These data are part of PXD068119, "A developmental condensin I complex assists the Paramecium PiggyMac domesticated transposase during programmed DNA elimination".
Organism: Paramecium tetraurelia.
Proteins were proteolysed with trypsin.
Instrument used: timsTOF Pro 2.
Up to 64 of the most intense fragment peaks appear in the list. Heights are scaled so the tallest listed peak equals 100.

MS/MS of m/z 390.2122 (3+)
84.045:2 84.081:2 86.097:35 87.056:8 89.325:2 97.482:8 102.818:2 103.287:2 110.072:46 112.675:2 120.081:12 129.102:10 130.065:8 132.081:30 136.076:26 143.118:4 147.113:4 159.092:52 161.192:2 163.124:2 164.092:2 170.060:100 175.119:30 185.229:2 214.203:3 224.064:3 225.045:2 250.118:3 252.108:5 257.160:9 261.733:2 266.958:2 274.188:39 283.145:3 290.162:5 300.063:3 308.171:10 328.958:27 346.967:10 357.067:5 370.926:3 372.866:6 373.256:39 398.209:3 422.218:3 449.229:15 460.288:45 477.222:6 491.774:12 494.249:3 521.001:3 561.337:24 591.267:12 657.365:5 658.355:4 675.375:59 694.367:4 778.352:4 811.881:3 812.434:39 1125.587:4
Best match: WGLHNTSVVR
Confidence in the match: 99%
Mods: none | Formula: C52H81N17O14 | Cleavages seen: 8 of 9 | Protein's organism: Paramecium tetraurelia | Order taken from the database: G2-L3
Ions assigned: y1 at 175.119 | y2 at 274.188 | y3 at 373.256 | y4 at 460.288 | y5 at 561.337 | y6 at 675.375 | y7 at 812.434 | y9++ at 491.774 | b4 at 494.249 | y2-NH3 at 257.160 | y6-H2O at 657.365 | y6-NH3 at 658.355 | y7-NH3++ at 398.209 | b5-NH3 at 591.267 | b7-H2O at 778.352 | int HN at 252.108 | int GLH at 308.171 | int GLHN at 422.218 | immonium L/I at 86.097 | immonium N at 87.056 | immonium H at 110.072 | immonium W at 159.092